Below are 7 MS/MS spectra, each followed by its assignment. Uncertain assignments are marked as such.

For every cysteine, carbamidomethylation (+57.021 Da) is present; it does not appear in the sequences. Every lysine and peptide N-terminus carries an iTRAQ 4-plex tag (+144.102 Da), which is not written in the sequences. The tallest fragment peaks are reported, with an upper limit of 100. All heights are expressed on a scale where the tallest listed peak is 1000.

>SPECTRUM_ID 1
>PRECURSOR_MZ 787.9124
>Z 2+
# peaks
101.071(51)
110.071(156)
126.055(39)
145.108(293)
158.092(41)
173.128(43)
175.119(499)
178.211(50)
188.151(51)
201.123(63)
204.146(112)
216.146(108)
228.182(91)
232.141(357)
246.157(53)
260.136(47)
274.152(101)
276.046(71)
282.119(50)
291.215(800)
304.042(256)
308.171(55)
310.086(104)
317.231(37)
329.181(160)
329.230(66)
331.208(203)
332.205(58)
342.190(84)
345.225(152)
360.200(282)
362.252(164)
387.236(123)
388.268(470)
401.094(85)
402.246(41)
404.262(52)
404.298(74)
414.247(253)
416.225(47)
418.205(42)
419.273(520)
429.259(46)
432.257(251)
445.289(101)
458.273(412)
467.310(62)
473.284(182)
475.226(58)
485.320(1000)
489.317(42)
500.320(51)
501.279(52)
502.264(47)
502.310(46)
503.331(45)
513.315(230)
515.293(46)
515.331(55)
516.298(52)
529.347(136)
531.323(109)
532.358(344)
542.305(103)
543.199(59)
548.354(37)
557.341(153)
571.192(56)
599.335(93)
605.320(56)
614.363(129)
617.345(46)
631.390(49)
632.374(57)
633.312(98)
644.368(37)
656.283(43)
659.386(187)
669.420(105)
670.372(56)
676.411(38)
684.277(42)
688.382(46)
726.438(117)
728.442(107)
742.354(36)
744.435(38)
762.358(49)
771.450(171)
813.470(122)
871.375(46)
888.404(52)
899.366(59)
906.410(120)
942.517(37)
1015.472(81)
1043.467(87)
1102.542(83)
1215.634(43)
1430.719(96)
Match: SQLCESGHLGAK
Posterior probability: 0.99
Assignments:
| m/z | ion |
|---|---|
| 291.215 | y1 |
| 419.273 | y3 |
| 232.141 | b1 |
| 532.358 | y4 |
| 145.108 | tag ion |
| 360.200 | b2 |
| 473.284 | b3 |
| 362.252 | y2 |
| 110.071 | imm H |
| 345.225 | y2-NH3 |
| 813.470 | y7 |
| 906.410 | b7 |
| 726.438 | y6 |
| 204.146 | a1 |
| 669.420 | y5 |
| 445.289 | a3 |
| 633.312 | b4 |
| 1043.467 | b8 |
| 342.190 | b2-H2O |
| 1102.542 | y9 |
| 1015.472 | a8 |
| 332.205 | a2 |
| 605.320 | a4 |
| 308.171 | internal-GHL |
| 515.331 | y4-NH3 |
| 888.404 | b7-H2O |
| 101.071 | imm Q |
| 282.119 | internal-SGH |
| 762.358 | b5 |
| 1215.634 | y10 |
| 402.246 | y3-NH3 |
| 942.517 | y8 |

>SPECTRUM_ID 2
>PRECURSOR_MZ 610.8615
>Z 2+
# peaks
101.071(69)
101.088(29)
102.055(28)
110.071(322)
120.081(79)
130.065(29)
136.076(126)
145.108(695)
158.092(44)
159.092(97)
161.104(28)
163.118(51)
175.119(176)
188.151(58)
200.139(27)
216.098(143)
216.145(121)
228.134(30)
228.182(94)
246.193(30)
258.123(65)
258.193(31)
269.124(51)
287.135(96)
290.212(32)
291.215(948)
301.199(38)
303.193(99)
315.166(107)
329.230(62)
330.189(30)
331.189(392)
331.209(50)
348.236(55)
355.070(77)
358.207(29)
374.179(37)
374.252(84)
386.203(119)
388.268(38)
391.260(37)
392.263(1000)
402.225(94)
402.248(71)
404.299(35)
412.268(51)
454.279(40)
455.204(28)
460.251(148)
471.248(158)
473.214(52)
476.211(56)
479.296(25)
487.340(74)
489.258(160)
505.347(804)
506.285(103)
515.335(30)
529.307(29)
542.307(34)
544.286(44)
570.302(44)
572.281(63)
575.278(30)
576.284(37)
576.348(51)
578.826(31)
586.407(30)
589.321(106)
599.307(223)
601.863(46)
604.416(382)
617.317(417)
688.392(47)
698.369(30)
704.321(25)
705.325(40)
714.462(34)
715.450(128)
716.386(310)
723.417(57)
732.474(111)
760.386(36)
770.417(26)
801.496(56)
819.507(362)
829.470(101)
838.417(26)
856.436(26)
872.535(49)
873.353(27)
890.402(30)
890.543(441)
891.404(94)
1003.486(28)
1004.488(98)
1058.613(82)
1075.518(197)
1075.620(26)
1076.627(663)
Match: WASQVLTK
Posterior probability: 0.90
Assignments:
| m/z | ion |
|---|---|
| 392.263 | y2 |
| 291.215 | y1 |
| 505.347 | y3 |
| 145.108 | tag ion |
| 890.543 | y7 |
| 617.317 | b4 |
| 331.189 | b1 |
| 604.416 | y4 |
| 819.507 | y6 |
| 716.386 | b5 |
| 599.307 | b4-H2O |
| 489.258 | b3 |
| 471.248 | b3-H2O |
| 216.098 | internal-SQ |
| 715.450 | y5-NH3 |
| 386.203 | internal-ASQV |
| 732.474 | y5 |
| 315.166 | internal-SQV |
| 589.321 | a4 |
| 829.470 | b6 |
| 303.193 | a1 |
| 159.092 | imm W |
| 287.135 | internal-ASQ |
| 402.225 | b2 |
| 374.252 | y2-H2O |
| 487.340 | y3-H2O |
| 101.071 | imm Q |
| 801.496 | y6-H2O |
| 269.124 | internal-ASQ-H2O |
| 872.535 | y7-H2O |
| 688.392 | a5 |
| 601.863 | p-H2O^2 |
| 714.462 | y5-H2O |
| 586.407 | y4-H2O |
| 228.134 | internal-QV |
| 698.369 | b5-H2O |
| 200.139 | internal-QV-CO |

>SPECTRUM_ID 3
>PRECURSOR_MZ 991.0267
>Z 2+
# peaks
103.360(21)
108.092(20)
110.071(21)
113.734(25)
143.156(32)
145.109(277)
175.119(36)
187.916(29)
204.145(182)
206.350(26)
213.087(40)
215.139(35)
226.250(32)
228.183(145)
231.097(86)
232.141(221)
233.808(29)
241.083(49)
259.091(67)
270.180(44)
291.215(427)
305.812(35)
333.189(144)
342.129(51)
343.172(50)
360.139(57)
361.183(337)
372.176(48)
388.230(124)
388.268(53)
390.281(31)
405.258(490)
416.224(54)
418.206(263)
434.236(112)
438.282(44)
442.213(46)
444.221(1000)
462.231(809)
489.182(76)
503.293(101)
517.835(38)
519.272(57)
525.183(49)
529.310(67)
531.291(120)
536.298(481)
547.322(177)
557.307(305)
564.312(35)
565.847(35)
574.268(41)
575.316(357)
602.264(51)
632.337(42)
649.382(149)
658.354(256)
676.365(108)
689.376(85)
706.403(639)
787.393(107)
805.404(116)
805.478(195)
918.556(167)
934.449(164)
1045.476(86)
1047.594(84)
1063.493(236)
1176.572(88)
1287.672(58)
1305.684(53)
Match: SETITEEELVGLMNK
Posterior probability: 0.99
Assignments:
| m/z | ion |
|---|---|
| 444.221 | b3-H2O |
| 462.231 | b3 |
| 706.403 | y5 |
| 405.258 | y2 |
| 536.298 | y3 |
| 291.215 | y1 |
| 575.316 | b4 |
| 361.183 | b2 |
| 557.307 | b4-H2O |
| 145.109 | tag ion |
| 658.354 | b5-H2O |
| 1063.493 | b8 |
| 232.141 | b1 |
| 805.478 | y6 |
| 204.145 | a1 |
| 547.322 | a4 |
| 918.556 | y7 |
| 934.449 | b7 |
| 649.382 | y4 |
| 333.189 | a2 |
| 388.230 | y2-NH3 |
| 805.404 | b6 |
| 434.236 | a3 |
| 676.365 | b5 |
| 787.393 | b6-H2O |
| 1176.572 | b9 |
| 1045.476 | b8-H2O |
| 231.097 | internal-ET |
| 689.376 | y5-NH3 |
| 1047.594 | y8 |
| 489.182 | internal-TEEE |
| 259.091 | internal-EE |
| 1287.672 | y10-H2O |
| 360.139 | internal-TEE |
| 519.272 | y3-NH3 |
| 1305.684 | y10 |
| 342.129 | internal-TEE-H2O |
| 343.172 | b2-H2O |
| 241.083 | internal-EE-H2O |
| 372.176 | internal-EEL |
| 270.180 | internal-LVG |
| 213.087 | internal-ET-H2O |
| 215.139 | internal-TI |

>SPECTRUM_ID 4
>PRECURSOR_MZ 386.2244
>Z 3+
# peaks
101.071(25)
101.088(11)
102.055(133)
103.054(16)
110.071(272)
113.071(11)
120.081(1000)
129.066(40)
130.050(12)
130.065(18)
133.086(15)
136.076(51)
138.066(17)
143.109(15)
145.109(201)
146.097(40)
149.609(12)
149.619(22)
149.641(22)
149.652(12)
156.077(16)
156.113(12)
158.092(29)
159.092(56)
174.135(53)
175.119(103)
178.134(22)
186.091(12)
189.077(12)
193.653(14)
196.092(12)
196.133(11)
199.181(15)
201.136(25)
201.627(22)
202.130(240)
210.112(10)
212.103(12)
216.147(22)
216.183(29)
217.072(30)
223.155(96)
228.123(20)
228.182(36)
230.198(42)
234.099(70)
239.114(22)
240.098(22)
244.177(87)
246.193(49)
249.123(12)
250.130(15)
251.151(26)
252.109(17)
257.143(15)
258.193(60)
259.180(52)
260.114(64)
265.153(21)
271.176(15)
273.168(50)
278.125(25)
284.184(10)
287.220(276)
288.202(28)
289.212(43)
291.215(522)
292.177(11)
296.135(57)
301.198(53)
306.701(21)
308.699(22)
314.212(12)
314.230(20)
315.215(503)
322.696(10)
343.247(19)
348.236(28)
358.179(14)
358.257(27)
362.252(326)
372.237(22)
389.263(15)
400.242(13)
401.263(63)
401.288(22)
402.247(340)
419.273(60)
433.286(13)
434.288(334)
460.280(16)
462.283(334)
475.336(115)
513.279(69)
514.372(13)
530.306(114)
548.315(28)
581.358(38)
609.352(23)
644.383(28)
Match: GLFFEQK
Posterior probability: 0.95
Assignments:
| m/z | ion |
|---|---|
| 120.081 | imm F |
| 291.215 | y1 |
| 315.215 | b2 |
| 402.247 | y2-NH3 |
| 434.288 | a3 |
| 462.283 | b3 |
| 287.220 | a2 |
| 202.130 | b1 |
| 145.109 | tag ion |
| 102.055 | imm E |
| 530.306 | y3-H2O |
| 401.263 | y2-H2O |
| 419.273 | y2 |
| 174.135 | a1 |
| 581.358 | a4 |
| 548.315 | y3 |
| 101.071 | imm Q |
| 609.352 | b4 |
| 201.627 | y2-NH3^2 |

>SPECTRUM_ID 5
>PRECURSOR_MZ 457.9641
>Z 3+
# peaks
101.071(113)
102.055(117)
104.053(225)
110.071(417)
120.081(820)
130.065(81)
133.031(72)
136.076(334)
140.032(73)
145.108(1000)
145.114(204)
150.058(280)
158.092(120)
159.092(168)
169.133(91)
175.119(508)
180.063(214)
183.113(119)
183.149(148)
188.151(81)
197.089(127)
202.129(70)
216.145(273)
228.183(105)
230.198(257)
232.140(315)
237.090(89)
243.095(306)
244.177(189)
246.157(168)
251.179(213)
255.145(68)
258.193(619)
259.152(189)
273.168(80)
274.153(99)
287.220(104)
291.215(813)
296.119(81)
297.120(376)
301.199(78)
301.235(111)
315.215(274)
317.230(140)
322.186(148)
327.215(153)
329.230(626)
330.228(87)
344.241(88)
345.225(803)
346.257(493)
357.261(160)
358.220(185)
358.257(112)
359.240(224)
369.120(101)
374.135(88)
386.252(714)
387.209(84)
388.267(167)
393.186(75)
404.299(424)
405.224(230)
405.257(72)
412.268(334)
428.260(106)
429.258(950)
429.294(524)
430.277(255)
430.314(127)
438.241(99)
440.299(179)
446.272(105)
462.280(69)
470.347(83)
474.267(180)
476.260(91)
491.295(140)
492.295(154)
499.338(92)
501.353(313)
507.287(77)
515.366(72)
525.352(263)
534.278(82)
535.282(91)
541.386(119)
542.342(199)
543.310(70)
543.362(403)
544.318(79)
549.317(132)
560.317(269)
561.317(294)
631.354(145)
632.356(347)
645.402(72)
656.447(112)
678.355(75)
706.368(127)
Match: ALTLIAGSPLK
Posterior probability: 0.99
Assignments:
| m/z | ion |
|---|---|
| 145.108 | tag ion |
| 291.215 | y1 |
| 386.252 | y10^3 |
| 329.230 | b2 |
| 404.299 | y2 |
| 543.362 | b4 |
| 412.268 | b3-H2O |
| 501.353 | y3 |
| 216.145 | b1 |
| 525.352 | b4-H2O |
| 430.277 | b3 |
| 251.179 | y3^2 |
| 656.447 | b5 |
| 301.235 | a2 |
| 188.151 | a1 |
| 645.402 | y5 |
| 515.366 | a4 |

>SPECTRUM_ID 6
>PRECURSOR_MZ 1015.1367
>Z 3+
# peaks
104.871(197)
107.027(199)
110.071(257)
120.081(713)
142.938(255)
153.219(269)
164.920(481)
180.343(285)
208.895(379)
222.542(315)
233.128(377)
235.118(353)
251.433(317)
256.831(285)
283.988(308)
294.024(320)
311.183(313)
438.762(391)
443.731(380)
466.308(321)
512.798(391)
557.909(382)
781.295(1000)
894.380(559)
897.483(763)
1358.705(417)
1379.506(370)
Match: ECTMDLSEFMNPSPYTVPQEASLPR
Posterior probability: 0.60
Competing matches: another sequence or form [0.40]
Assignments:
| m/z | ion |
|---|---|
| 781.295 | b5 |
| 897.483 | y8 |
| 120.081 | imm F |
| 894.380 | b6 |

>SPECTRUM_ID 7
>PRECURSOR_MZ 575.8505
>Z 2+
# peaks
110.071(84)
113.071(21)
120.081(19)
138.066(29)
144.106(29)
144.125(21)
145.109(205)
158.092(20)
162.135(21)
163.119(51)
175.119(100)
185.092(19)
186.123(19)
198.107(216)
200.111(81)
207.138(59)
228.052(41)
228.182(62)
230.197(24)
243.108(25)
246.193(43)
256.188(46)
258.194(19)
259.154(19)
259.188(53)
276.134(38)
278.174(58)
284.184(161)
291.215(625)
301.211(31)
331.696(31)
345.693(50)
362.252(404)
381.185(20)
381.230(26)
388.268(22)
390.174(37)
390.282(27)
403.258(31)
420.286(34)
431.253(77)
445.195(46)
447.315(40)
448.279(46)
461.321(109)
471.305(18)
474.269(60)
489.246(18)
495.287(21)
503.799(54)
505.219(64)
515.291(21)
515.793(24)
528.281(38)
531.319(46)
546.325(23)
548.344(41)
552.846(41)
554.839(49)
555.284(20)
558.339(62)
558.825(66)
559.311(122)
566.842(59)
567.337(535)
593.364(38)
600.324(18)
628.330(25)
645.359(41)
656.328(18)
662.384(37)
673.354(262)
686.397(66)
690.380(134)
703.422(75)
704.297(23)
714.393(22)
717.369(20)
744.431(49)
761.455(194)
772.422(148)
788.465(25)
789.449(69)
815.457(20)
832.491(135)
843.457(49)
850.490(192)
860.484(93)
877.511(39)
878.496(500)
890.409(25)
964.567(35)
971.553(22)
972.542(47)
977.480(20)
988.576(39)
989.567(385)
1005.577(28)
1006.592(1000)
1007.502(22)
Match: RFQNVAK
Posterior probability: 0.90
Assignments:
| m/z | ion |
|---|---|
| 291.215 | y1 |
| 567.337 | p-NH3^2 |
| 362.252 | y2 |
| 673.354 | b4-NH3 |
| 145.109 | tag ion |
| 761.455 | a5 |
| 850.490 | y6 |
| 772.422 | b5-NH3 |
| 832.491 | a6 |
| 690.380 | b4 |
| 559.311 | b3-NH3 |
| 461.321 | y3 |
| 860.484 | b6 |
| 431.253 | b2-NH3 |
| 703.422 | y5 |
| 789.449 | b5 |
| 686.397 | y5-NH3 |
| 558.339 | y4-NH3 |
| 566.842 | p-H2O^2 |
| 345.693 | b4^2 |
| 843.457 | b6-NH3 |
| 448.279 | b2 |
| 548.344 | a3 |
| 390.174 | internal-FQN |
| 662.384 | a4 |
| 420.286 | a2 |
| 301.211 | b1 |
| 120.081 | imm F |
| 489.246 | internal-FQNV |

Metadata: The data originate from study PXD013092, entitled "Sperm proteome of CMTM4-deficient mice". Sample source (organism): Mus musculus. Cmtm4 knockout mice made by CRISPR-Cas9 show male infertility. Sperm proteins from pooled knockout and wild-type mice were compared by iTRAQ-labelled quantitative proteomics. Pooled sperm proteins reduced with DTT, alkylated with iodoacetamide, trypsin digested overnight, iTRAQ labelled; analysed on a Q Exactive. Experimental condition: material: sperm; itraq mix: Cmtm4 knockout and wild type. enzyme=trypsin. The instrument used was Q Exactive.